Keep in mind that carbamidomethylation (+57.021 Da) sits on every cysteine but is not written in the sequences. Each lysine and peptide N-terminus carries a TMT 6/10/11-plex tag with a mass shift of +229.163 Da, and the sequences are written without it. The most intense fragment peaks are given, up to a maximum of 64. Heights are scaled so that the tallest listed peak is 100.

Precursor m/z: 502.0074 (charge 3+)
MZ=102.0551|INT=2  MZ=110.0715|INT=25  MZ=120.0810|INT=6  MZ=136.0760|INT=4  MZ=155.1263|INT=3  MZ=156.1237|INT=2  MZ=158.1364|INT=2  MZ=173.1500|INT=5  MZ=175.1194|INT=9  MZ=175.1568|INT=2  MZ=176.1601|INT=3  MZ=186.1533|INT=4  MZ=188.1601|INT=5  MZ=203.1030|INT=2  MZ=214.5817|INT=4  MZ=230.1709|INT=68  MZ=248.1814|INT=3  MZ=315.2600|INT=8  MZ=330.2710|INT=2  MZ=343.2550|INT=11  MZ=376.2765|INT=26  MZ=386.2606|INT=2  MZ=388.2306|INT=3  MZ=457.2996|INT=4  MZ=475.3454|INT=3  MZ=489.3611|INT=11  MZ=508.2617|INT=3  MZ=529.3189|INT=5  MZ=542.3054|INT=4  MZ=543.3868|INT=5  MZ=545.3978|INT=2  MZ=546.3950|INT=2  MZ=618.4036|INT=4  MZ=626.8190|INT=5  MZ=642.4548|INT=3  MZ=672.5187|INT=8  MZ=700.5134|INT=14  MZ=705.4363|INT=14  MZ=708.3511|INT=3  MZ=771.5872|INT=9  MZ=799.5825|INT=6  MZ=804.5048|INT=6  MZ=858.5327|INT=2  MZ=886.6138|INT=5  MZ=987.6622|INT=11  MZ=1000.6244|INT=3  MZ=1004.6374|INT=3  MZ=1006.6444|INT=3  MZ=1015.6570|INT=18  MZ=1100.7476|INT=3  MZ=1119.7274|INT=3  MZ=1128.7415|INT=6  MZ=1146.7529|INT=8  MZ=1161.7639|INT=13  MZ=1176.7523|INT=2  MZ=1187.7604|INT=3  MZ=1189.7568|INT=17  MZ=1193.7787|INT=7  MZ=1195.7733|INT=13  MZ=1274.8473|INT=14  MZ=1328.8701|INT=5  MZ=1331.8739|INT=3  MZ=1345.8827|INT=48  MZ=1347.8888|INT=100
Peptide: LKVSELK (confidence 99%)
Modifications: only the fixed ones
Elemental formula: C61[13C]12H129N12[15N]3O17
Calculated mass: 1503.0005 Da
Error: -0.1 ppm
Cleavages seen: 6 of 6
Measured neutral mass: 1503.000 Da
Order taken from the database: none
Labelled peaks:
imm. E 102.0551
cleaved tag 230.1709
a1 315.2600
b1 343.2550
y1 376.2765
y2 489.3611
y3 618.4036
a2 672.5187
b2 700.5134
y4 705.4363
a3 771.5872
b3 799.5825
y5 804.5048
b4 886.6138
a5 987.6622
b5 1015.6570
a6 1100.7476
b6 1128.7415
y6 1161.7639

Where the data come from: organism=Homo sapiens. Recorded for this sample: strain: iPSC line with NKX2-1 GFP and SFTPC tdTomato reporters; material: iPSC-derived alveolar epithelial type 2 cells; genotype: doxycycline-inducible KRAS G12D in AAVS1; extract: whole proteome; tmt mix: doxycycline vs vehicle. The digestion used trypsin. Instrument for these spectra: Q Exactive HF-X. The software merged each recognised isotope cluster into one peak at charge 1.